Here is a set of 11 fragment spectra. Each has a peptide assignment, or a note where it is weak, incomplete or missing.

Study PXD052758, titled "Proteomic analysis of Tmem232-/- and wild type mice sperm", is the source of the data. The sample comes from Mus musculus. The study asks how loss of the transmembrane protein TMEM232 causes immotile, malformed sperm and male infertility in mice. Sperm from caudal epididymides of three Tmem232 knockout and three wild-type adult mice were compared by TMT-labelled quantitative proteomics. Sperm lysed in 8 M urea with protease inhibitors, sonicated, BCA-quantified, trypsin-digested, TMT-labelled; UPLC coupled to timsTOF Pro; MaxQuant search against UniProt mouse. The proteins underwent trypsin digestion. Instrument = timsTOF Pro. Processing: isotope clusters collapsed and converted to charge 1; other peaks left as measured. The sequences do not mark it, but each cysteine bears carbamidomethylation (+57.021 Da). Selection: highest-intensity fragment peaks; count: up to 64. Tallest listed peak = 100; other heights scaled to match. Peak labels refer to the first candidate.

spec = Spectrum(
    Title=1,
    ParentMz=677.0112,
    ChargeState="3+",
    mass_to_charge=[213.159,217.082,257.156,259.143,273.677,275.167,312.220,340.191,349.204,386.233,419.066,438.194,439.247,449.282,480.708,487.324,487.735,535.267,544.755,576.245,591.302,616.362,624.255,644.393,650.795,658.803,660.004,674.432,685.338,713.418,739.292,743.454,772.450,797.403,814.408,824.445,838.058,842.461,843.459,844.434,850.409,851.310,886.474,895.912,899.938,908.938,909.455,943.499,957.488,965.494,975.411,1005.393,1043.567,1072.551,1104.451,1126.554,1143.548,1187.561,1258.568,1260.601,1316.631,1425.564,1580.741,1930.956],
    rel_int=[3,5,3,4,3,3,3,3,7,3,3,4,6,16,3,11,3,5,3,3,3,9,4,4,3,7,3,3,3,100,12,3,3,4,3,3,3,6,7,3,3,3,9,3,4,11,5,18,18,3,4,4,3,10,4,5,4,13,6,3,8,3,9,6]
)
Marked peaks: y2 +QK = 275.17 | y4 +LV = 487.32 | y5 +E = 616.36 | y6 +P = 713.42 | y7 +E = 842.46 | y8 +D = 957.49 | y10 +GE = 1143.55 | y11 +D = 1258.57 | y14 +PPQ = 1580.74 | y16++ +VH = 908.94 | y17++ +L = 965.49 | b2 +VL = 213.16 | b4 +VH = 449.28 | b5++ +P = 273.68 | b7++ +PQ = 386.23 | b8 +D = 886.47 | b9 +G = 943.50 | b10 +E = 1072.55 | b11 +D = 1187.56 | b12 +E = 1316.63 | b12++ = 658.80 | y7-H2O = 824.45 | y15-H2O++ = 850.41 | y16-H2O++ = 899.94
Top candidate: VLVHPPQDGEDEPELVQK
Probability correct: 0.99

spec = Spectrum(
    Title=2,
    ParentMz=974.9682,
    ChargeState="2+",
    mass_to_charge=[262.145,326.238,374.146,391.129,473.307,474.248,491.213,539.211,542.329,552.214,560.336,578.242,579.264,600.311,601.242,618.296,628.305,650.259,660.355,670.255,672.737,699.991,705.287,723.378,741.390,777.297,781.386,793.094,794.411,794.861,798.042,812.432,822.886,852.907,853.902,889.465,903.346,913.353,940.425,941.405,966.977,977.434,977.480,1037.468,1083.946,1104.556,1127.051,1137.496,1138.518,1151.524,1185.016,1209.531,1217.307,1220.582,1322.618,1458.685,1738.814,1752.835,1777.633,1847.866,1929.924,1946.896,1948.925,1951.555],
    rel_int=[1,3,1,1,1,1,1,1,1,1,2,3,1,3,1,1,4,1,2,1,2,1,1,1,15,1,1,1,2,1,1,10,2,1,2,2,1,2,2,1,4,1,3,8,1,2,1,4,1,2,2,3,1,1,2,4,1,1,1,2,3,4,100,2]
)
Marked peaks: y5 = 491.21 | y6 +S = 578.24 | y11 = 1137.50 | y14 +HLA = 1458.69 | y16++ +FT = 853.90 | b5 = 628.31 | b6 +L = 741.39 | b7 +A = 812.43 | b6-H2O = 723.38 | b7-H2O = 794.41 | a5 = 600.31 | precursor = 1948.93
Top candidate: EIFTHLAPFSEVSDDGGK
Probability correct: 0.90

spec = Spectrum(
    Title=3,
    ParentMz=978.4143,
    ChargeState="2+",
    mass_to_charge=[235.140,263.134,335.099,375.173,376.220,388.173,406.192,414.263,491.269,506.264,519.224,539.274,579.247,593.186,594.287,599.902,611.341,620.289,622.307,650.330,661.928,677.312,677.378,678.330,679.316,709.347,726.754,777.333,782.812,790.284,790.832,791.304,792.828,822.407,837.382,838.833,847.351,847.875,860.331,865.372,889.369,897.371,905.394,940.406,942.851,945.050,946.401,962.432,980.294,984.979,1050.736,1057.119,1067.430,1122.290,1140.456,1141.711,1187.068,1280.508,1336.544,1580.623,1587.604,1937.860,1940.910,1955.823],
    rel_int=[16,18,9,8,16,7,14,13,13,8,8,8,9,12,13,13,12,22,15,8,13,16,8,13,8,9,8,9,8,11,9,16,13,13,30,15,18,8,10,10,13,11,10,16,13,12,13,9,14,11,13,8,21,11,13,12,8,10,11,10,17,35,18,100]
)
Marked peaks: y5 = 594.29 | y7 +EN = 837.38 | y9 +DD = 1067.43 | y12 +GPD = 1336.54 | y14 +ED = 1580.62 | y15++ +L = 847.35 | b3 +YVL = 376.22 | b5 +ED = 620.29 | b6 +G = 677.31 | y15-NH3++ = 838.83 | a2 = 235.14 | precursor = 1955.82 | internal-SCS = 335.10
Top candidate: YVLEDGPDDDENSCSLK
Probability correct: 0.90

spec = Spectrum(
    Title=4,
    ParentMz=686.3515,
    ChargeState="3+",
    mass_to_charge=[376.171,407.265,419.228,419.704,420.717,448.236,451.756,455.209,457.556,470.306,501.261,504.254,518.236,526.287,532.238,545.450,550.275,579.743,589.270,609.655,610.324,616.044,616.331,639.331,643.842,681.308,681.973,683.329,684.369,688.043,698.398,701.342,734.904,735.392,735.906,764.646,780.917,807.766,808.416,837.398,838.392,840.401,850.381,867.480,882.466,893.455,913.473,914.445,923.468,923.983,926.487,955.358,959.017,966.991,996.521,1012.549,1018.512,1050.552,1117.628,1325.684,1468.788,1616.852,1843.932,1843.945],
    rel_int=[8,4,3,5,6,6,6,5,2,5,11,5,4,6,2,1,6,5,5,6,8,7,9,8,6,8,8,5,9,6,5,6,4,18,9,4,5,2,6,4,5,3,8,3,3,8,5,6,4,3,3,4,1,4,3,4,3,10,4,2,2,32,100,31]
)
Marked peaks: y4 = 501.26 | y6 +AE = 701.34 | y7 +H = 838.39 | y7++ = 419.70 | y9 +VL = 1050.55 | y12++ +GFL = 684.37 | y13 +T = 1468.79 | y13++ = 734.90 | y14++ +F = 808.42 | y16 +PM = 1843.95 | b6 = 589.27 | y6-H2O = 683.33 | y16-H2O++ = 913.47 | internal-TGFL = 419.23 | internal-PMFTGF = 681.31
Top candidate: AAAPMFTGFLVLHAEPEQK
Probability correct: 0.90

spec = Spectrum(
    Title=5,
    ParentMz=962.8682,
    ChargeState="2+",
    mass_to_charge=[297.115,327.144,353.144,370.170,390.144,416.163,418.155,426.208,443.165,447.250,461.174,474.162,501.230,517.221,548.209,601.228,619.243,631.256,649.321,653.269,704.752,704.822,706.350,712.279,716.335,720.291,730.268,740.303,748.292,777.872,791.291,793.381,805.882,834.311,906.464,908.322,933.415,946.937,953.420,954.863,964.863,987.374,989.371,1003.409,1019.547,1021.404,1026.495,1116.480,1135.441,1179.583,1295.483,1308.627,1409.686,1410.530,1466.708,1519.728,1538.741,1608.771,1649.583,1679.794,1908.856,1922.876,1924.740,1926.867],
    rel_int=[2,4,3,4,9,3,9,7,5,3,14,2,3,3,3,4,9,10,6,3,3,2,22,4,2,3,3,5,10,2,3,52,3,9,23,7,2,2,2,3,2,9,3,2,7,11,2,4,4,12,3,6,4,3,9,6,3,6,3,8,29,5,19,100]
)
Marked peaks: y5 = 653.27 | y6 +S = 740.30 | y8 +SC = 987.37 | y11++ +NCF = 704.75 | y13++ +CV = 834.31 | b3 +AWC = 418.16 | b4 +V = 517.22 | b5 +N = 631.26 | b6 +C = 791.29 | y13-H2O = 1649.58
Top candidate: AWCVNCFSCSTCNMK
Probability correct: 0.90

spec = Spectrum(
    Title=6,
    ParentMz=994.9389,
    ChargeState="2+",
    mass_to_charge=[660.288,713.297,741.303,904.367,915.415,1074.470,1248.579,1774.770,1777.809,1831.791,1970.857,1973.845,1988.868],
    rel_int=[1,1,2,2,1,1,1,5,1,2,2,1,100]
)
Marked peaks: y7 = 915.42 | y10 +YAV = 1248.58 | y14 = 1774.77 | b6 = 741.30 | b7 +Y = 904.37 | b9 +AV = 1074.47 | precursor = 1988.87
Top candidate: VDCTQHYAVCSEHQVR
Probability correct: 0.90

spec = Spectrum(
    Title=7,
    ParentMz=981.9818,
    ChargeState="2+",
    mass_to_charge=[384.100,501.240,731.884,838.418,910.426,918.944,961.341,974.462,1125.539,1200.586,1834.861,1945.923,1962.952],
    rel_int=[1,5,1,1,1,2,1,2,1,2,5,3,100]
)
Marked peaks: y7 = 838.42 | b4 = 501.24 | b9 = 1125.54 | precursor = 1962.95
Top candidate: RTQDQRPQDVVSNYEK
Probability correct: 0.60

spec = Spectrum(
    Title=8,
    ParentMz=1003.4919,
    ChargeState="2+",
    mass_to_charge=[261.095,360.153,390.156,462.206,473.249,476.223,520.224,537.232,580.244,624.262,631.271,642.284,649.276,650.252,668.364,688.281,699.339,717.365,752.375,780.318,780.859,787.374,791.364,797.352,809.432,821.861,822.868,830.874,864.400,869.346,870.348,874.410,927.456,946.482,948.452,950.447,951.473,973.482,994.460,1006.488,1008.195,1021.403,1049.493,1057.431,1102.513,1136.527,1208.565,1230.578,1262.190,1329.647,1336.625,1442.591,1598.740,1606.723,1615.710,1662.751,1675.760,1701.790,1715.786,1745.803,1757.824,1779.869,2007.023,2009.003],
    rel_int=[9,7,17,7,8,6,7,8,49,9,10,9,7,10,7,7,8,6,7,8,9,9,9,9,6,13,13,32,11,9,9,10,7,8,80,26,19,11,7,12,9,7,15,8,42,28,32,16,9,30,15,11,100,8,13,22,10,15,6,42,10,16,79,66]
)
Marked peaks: b4 = 473.25 | b7 +QAD = 787.37 | b8 +S = 874.41 | b9 +V = 973.48 | b10 +E = 1102.51 | b11 +Q = 1230.58 | b12 +V = 1329.65 | b15++ +DDT = 830.87 | y15-H2O = 1675.76 | b15-H2O++ = 821.86
Top candidate: KLACQADSVEQVDDTILT
Probability correct: 0.90

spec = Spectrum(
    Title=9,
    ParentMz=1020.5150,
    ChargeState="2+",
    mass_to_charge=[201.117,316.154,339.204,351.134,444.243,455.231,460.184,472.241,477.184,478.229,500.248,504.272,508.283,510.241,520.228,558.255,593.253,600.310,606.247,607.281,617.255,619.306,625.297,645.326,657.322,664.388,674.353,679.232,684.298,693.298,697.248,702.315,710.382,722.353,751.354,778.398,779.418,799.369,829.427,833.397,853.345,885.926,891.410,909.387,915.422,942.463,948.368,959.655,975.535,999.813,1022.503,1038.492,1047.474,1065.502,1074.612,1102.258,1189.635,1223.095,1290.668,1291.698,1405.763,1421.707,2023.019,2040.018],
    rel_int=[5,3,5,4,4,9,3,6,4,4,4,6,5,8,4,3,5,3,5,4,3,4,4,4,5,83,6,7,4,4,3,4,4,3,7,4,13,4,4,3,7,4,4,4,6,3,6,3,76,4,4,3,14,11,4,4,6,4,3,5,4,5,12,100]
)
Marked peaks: y6 = 664.39 | y7 +D = 779.42 | y9 +PV = 975.54 | y10 +V = 1074.61 | y11 +D = 1189.64 | y12 +T = 1290.67 | y13 +M = 1421.71 | y16++ +SDF = 885.93 | y17++ +L = 942.46 | b5 = 472.24 | b6 +F = 619.31 | b10 = 1065.50 | b4-H2O = 339.20 | b8-H2O = 833.40 | b10-H2O = 1047.47 | a5 = 444.24 | precursor = 2040.02
Top candidate: GVLSDFMTDVPVDPGVVHR
Probability correct: 0.99

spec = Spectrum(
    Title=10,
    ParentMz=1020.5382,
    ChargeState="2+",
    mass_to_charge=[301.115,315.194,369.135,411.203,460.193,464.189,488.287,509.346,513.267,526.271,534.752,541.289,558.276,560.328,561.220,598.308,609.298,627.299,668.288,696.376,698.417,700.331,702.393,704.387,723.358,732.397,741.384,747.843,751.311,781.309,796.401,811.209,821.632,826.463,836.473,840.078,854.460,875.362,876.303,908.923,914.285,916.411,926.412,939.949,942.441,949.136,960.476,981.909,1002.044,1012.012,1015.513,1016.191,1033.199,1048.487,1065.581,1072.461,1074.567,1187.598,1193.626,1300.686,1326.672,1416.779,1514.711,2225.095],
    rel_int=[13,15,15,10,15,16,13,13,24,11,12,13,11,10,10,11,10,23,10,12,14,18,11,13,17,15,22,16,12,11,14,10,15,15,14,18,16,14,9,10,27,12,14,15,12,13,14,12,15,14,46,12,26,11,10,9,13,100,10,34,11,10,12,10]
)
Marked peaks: y4 = 488.29 | y10 = 1015.51 | y12 +AT = 1187.60 | y13 +I = 1300.69 | b6 = 627.30 | y17-H2O++ = 854.46 | b6-H2O = 609.30 | b7-NH3 = 723.36 | precursor-NH3++ = 1012.01
Top candidate: EANLQALIATGGDINAAIER
Probability correct: 0.90

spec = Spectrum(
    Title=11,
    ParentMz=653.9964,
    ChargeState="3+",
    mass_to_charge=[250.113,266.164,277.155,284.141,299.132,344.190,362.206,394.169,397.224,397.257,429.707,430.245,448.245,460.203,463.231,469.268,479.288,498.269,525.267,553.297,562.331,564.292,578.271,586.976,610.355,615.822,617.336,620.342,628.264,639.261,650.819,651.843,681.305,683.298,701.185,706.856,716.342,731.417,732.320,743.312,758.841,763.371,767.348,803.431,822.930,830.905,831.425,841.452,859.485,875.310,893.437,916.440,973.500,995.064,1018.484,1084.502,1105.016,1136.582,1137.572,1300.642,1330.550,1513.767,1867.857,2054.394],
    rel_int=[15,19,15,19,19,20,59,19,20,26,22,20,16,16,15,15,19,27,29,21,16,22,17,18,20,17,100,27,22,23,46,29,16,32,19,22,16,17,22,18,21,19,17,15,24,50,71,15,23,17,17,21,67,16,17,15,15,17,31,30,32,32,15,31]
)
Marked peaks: y3 +IHK = 397.26 | y5 +GY = 617.34 | y8 +DQL = 973.50 | y9 +Y = 1136.58 | y11++ +LY = 706.86 | y12 +T = 1513.77 | y7-NH3 = 841.45 | b9-H2O = 1084.50
Top candidate: DAIFTLYYDQLGYIHK
Probability correct: 0.90